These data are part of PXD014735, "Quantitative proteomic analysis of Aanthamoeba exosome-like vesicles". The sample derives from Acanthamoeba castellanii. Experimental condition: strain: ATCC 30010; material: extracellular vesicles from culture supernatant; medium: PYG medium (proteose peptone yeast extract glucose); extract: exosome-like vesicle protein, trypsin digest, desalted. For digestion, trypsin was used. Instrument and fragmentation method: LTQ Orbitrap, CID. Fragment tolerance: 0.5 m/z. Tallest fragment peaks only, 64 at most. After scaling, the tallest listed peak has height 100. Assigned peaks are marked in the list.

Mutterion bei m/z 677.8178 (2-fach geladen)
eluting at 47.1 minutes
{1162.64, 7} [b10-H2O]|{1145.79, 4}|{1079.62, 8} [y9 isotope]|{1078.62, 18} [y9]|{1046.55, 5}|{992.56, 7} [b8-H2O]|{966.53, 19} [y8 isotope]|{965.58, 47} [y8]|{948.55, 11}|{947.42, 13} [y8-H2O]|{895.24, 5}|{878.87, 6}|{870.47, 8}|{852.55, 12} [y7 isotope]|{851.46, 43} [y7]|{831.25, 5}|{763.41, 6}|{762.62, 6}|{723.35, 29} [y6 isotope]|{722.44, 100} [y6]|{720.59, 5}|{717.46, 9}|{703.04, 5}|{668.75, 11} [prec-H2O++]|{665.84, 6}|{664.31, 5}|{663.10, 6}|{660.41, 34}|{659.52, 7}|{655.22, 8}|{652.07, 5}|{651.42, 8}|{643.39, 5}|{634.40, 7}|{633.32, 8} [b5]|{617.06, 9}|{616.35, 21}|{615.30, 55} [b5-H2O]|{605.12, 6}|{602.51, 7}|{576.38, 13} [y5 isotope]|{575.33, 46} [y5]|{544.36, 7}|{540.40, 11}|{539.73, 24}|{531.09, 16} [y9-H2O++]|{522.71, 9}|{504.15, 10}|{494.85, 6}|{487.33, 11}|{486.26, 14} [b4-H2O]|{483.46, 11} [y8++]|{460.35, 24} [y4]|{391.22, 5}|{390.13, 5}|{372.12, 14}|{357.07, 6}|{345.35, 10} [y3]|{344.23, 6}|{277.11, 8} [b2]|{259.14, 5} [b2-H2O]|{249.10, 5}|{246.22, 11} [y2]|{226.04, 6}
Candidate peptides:
  EFLNEFDDVAR - high
Precursor mass error: +0.7 ppm
Cleavages seen: 8 of 10
Source protein: Inosineuridine preferring nucleoside hydrolase family protein (ACA1_101060, L8GG65)
Protein positions: 235-245
Taxon: Acanthamoeba castellanii
Neutral mass: 1353.621 Da